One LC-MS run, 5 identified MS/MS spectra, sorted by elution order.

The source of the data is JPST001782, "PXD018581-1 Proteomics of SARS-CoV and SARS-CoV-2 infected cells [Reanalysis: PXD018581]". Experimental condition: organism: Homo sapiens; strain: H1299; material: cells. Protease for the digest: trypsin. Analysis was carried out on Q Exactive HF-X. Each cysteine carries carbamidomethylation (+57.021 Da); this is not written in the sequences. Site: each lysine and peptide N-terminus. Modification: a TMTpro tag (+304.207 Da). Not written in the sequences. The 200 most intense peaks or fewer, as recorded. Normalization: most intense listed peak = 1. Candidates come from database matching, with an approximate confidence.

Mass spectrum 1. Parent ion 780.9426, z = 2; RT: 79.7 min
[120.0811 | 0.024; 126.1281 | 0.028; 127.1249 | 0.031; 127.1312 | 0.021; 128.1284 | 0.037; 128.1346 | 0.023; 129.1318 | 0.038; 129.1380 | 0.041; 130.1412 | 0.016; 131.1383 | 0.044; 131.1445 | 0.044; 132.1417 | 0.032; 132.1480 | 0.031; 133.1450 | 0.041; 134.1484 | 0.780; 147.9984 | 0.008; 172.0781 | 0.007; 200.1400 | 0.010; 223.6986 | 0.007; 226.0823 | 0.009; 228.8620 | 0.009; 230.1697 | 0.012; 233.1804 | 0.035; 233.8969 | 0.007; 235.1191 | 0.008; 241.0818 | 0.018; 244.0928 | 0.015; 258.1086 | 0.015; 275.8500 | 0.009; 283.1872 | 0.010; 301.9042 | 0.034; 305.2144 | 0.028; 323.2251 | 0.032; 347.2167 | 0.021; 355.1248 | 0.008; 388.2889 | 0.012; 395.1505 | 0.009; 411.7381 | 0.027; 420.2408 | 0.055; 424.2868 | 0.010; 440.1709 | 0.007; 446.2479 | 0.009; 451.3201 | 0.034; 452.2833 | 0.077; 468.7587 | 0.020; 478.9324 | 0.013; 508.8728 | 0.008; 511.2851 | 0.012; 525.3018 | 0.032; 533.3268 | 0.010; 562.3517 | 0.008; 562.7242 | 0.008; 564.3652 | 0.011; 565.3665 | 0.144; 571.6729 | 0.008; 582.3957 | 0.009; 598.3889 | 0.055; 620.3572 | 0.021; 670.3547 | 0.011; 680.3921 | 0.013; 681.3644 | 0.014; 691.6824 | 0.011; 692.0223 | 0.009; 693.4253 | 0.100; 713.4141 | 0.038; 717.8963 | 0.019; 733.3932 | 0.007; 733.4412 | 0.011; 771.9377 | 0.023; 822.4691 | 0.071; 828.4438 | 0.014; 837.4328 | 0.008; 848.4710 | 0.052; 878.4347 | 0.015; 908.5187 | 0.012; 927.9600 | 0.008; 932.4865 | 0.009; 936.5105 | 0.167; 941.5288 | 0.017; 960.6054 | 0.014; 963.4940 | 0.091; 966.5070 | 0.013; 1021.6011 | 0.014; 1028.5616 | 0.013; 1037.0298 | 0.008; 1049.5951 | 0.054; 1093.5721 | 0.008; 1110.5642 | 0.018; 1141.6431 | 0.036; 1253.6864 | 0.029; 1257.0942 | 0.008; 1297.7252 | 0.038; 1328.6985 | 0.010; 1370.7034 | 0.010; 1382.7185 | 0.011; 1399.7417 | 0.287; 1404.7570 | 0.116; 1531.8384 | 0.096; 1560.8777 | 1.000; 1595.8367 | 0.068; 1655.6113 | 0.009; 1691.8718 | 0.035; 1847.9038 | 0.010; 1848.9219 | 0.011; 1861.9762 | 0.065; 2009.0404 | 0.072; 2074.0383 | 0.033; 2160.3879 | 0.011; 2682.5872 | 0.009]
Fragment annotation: 451.3201: y1 +K | 598.3889: y2 +F | 713.4141: y3 +D | 828.4438: y4 +D | 941.5288: y5 +L | 1028.5616: y6 +S | 1141.6431: y7 +L | 420.2408: b1 +D | 533.3268: b2 +L | 620.3572: b3 +S | 733.4412: b4 +L | 848.4710: b5 +D | 963.4940: b6 +D | 1110.5642: b7 +F | 771.9377: prec-H2O 2+ | 1560.8777: prec | 120.0811: Imm-F | 305.2144: intact tag | 126.1281: tag reporter | 127.1249: tag reporter | 127.1312: tag reporter | 128.1284: tag reporter | 128.1346: tag reporter | 129.1318: tag reporter | 129.1380: tag reporter | 130.1412: tag reporter | 131.1383: tag reporter | 131.1445: tag reporter | 132.1417: tag reporter | 132.1480: tag reporter | 133.1450: tag reporter | 134.1484: tag reporter
Leading candidate: DLSLDDFK - 90%
Modified residues: only the fixed ones; Calculated monoisotopic mass: 1559.8692 Da; Cleavages seen: 7 of 7

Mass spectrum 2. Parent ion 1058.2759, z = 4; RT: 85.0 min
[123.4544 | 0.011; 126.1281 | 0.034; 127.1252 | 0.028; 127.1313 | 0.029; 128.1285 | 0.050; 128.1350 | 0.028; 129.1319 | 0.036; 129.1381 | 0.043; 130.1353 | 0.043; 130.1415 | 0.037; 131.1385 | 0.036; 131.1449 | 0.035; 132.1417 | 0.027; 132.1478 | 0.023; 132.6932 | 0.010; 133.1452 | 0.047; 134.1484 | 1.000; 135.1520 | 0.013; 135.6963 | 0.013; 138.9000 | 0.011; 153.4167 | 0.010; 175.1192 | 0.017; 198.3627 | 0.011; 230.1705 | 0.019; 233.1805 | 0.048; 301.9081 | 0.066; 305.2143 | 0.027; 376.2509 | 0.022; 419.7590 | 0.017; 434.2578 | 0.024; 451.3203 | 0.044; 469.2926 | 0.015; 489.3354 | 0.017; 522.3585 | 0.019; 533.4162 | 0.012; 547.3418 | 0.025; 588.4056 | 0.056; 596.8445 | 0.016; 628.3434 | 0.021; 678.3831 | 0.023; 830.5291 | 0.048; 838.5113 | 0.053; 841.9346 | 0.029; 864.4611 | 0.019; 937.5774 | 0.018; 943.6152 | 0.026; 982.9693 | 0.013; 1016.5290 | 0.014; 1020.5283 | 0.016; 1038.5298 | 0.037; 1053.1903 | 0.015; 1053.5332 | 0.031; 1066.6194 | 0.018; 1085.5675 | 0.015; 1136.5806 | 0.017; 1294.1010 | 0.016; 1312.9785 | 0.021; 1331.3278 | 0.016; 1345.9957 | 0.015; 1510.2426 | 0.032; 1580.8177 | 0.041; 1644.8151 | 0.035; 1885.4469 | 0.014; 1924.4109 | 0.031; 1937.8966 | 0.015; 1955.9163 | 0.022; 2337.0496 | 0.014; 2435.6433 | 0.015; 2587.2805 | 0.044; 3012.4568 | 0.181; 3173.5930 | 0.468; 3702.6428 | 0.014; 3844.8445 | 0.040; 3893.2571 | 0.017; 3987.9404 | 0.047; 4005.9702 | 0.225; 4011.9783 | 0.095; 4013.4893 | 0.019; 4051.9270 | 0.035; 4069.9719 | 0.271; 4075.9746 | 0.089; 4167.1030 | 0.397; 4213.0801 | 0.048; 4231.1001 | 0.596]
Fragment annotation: 451.3203: y1 +K | 522.3585: y2 +A | 628.3434: y8 2+ | 434.2578: b1 +E | 547.3418: b2 +L | 678.3831: b3 +M | 864.4611: b4 +W | 1020.5283: b11 2+ | 2587.2805: b16 | 305.2143: intact tag | 126.1281: tag reporter | 127.1252: tag reporter | 127.1313: tag reporter | 128.1285: tag reporter | 128.1350: tag reporter | 129.1319: tag reporter | 129.1381: tag reporter | 130.1353: tag reporter | 130.1415: tag reporter | 131.1385: tag reporter | 131.1449: tag reporter | 132.1417: tag reporter | 132.1478: tag reporter | 133.1452: tag reporter | 134.1484: tag reporter | 135.1520: tag reporter
Leading candidate: ELMWLNEKEEEEVGFDWSDRNTNM[Oxidation]TAK - 90%
Modified residues: oxidation on M24; Calculated monoisotopic mass: 4229.0867 Da; Cleavages seen: 9 of 26

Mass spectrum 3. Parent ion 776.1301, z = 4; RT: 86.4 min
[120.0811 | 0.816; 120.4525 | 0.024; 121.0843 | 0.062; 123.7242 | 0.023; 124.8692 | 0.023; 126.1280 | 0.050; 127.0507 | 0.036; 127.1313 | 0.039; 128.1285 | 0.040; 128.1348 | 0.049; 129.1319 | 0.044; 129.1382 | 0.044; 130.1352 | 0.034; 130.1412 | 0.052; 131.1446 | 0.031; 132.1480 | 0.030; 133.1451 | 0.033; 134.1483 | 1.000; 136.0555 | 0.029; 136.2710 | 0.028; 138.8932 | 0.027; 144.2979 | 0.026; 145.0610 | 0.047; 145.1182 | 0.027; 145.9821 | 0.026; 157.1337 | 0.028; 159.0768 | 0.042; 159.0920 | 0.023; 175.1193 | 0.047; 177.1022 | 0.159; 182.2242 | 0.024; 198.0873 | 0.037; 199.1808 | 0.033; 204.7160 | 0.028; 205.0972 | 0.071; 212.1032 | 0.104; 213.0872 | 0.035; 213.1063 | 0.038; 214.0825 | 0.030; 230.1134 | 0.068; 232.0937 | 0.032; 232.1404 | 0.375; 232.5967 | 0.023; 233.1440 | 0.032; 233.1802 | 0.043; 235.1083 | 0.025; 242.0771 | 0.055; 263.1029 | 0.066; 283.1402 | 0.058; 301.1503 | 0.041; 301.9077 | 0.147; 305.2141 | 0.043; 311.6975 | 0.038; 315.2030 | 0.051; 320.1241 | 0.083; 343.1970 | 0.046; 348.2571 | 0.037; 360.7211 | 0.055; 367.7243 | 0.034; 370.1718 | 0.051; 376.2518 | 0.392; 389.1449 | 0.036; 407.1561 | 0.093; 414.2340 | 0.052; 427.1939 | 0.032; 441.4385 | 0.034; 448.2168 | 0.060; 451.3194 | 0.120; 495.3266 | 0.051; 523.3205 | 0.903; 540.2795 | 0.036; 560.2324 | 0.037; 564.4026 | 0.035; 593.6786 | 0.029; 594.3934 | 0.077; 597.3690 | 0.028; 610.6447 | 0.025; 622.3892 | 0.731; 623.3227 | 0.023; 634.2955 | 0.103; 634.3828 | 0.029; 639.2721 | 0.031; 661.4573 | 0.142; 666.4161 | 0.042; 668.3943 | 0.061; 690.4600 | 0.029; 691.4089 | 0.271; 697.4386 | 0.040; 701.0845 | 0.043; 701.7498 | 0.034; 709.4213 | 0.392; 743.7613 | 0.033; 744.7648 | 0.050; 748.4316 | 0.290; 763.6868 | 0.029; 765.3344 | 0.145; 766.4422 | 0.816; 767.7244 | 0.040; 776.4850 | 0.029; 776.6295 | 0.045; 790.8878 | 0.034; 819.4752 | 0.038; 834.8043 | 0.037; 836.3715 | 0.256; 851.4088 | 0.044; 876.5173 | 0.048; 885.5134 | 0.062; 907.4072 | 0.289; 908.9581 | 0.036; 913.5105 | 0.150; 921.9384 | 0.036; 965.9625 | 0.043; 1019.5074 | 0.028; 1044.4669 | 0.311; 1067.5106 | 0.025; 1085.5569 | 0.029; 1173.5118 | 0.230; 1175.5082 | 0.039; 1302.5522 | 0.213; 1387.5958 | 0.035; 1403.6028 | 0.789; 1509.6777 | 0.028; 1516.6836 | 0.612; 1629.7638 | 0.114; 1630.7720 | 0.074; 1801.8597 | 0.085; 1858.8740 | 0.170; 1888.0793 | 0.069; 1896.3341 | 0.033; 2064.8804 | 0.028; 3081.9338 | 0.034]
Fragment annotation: 175.1193: y1 +R | 232.1404: y2 +G | 448.2168: y4 +TD | 634.2955: y5 +W | 765.3344: y6 +M | 836.3715: y7 +A | 907.4072: y8 +A | 1044.4669: y9 +H | 1173.5118: y10 +E | 1302.5522: y11 +E | 1403.6028: y12 +T | 1516.6836: y13 +I | 1629.7638: y14 +I | 1801.8597: y16 +TA | 1858.8740: y17 +G | 376.2518: b1 +A | 523.3205: b2 +F | 622.3892: b3 +V | 709.4213: b4 +S | 766.4422: b5 +G | 913.5105: b6 +F | 1085.5569: b8 +DG | 691.4089: b4-H2O | 748.4316: b5-H2O | 348.2571: a1 | 495.3266: a2 | 594.3934: a3 | 885.5134: a6 | 127.0507: SG-H2O internal | 145.0610: SG internal | 159.0768: SA internal | 177.1022: GF-CO internal | 205.0972: GF internal | 212.1032: AGT-H2O internal | 230.1134: AGT internal | 235.1083: FD-CO internal | 263.1029: FD internal | 301.1503: AGTA internal | 320.1241: GFD internal | 343.1970: GTAI internal | 407.1561: SGFD internal | 120.0811: Imm-F | 159.0920: Imm-W | 305.2141: intact tag | 126.1280: tag reporter | 127.1313: tag reporter | 128.1285: tag reporter | 128.1348: tag reporter | 129.1319: tag reporter | 129.1382: tag reporter | 130.1352: tag reporter | 130.1412: tag reporter | 131.1446: tag reporter | 132.1480: tag reporter | 133.1451: tag reporter | 134.1483: tag reporter | 121.0843: Imm-F isotope | 213.1063: AGT-H2O internal isotope | 233.1440: y2 isotope | 1630.7720: y14 isotope
Leading candidate: AFVSGFDGSAGTAIITEEHAAMWTDGR - 99%
Modified residues: only the fixed ones; Calculated monoisotopic mass: 3100.4885 Da; Cleavages seen: 22 of 26

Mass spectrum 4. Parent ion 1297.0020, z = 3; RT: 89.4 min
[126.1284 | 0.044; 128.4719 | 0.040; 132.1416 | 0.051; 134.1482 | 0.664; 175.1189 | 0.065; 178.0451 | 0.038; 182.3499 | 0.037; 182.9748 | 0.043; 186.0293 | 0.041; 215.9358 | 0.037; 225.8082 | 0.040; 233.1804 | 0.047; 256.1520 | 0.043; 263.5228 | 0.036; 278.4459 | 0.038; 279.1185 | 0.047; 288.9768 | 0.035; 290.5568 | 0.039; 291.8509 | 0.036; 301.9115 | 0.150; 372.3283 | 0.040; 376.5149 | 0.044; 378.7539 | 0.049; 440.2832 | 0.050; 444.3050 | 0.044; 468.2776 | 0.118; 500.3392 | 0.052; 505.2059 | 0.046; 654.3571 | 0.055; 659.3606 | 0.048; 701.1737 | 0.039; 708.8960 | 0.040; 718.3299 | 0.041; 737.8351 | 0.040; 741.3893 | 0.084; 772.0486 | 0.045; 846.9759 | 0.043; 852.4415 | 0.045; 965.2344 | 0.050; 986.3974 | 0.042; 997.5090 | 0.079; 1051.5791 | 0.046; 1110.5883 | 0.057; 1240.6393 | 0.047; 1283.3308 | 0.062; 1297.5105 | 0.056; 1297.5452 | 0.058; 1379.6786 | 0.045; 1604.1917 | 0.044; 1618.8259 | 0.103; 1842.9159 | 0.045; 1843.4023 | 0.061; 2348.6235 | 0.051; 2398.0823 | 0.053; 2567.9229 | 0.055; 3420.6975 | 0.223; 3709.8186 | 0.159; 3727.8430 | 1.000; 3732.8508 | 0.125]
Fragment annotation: 175.1189: y1 +R | 444.3050: y3 +LR | 659.3606: y12 2+ | 708.8960: y13 2+ +V | 852.4415: y16 2+ +SAE | 468.2776: b1 +Y | 654.3571: b2 +W | 741.3893: b3 +S | 997.5090: b5 +QQ | 1110.5883: b6 +I | 440.2832: a1 | 126.1284: tag reporter | 132.1416: tag reporter | 134.1482: tag reporter
Leading candidate: YWSQQIEESTTVVTTQSAEVGAAETTLTELRR - 90%
Modified residues: only the fixed ones; Calculated monoisotopic mass: 3887.9713 Da; Cleavages seen: 10 of 31

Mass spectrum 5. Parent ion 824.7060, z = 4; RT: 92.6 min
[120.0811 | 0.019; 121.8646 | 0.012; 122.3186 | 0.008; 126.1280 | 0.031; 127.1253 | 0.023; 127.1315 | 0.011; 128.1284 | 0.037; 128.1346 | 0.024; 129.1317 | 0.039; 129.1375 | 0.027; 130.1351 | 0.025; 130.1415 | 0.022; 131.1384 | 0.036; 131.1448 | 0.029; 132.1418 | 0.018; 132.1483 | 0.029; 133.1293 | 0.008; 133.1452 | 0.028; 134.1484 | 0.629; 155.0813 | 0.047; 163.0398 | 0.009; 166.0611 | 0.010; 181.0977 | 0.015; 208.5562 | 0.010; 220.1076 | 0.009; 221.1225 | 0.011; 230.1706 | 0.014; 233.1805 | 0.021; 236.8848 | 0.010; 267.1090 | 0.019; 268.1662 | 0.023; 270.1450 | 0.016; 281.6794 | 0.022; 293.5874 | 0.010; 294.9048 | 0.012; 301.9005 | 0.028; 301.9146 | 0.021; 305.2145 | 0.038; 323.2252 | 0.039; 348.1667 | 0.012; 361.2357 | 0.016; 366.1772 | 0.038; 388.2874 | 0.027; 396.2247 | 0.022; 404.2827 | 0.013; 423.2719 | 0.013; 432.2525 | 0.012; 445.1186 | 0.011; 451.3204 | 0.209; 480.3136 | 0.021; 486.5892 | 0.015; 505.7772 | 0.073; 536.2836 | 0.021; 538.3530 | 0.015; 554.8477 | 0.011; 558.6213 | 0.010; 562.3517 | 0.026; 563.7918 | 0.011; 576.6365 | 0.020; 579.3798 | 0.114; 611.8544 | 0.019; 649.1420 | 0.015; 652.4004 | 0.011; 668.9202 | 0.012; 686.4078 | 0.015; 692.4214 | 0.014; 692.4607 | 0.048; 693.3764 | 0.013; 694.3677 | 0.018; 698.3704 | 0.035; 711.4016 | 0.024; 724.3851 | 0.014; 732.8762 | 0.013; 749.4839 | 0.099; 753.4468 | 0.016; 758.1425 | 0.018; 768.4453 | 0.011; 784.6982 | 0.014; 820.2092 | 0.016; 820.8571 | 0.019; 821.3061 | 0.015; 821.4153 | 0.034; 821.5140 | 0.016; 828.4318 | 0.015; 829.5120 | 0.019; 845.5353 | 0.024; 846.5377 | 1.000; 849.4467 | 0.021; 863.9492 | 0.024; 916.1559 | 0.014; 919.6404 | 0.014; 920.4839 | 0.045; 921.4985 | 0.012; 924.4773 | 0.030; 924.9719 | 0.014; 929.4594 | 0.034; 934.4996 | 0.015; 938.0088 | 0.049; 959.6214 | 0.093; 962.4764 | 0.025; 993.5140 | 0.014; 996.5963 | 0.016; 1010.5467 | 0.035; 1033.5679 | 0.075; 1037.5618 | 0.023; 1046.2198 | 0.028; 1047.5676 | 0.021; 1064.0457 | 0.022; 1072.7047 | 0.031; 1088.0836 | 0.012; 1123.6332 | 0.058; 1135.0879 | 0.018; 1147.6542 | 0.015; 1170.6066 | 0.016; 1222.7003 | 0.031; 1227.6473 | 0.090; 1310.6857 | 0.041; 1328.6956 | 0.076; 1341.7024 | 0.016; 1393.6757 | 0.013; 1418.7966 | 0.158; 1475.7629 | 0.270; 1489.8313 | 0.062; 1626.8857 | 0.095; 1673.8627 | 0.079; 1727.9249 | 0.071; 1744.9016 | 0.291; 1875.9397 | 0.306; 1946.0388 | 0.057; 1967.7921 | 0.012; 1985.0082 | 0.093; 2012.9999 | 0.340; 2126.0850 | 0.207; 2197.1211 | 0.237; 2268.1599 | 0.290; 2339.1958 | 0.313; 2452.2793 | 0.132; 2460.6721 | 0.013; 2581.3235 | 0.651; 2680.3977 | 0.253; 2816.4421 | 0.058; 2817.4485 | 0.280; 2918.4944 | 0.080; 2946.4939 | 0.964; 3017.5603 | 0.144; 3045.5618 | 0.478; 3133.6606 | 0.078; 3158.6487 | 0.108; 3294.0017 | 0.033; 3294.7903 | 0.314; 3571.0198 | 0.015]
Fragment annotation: 451.3204: y1 +K | 361.2357: y4 2+ +RGG | 1418.7966: y11 | 1489.8313: y12 +A | 1626.8857: y13 +H | 1727.9249: y14 +T | 938.0088: y15 2+ +F | 1946.0388: y16 +A | 1037.5618: y17 2+ +Q | 404.2827: b1 +V | 652.4004: b3 +FT | 753.4468: b4 +T | 1010.5467: b6 +QE | 1123.6332: b7 +L | 1222.7003: b8 +V | 993.5140: b6-NH3 | 820.2092: prec-H2O 4+ | 120.0811: Imm-F | 305.2145: intact tag | 126.1280: tag reporter | 127.1253: tag reporter | 127.1315: tag reporter | 128.1284: tag reporter | 128.1346: tag reporter | 129.1317: tag reporter | 129.1375: tag reporter | 130.1351: tag reporter | 130.1415: tag reporter | 131.1384: tag reporter | 131.1448: tag reporter | 132.1418: tag reporter | 132.1483: tag reporter | 133.1452: tag reporter | 134.1484: tag reporter
Leading candidate: VFTTQELVQAFTHAPATLEADRGGK - 90%
Modified residues: only the fixed ones; Calculated monoisotopic mass: 3294.7858 Da; Cleavages seen: 14 of 24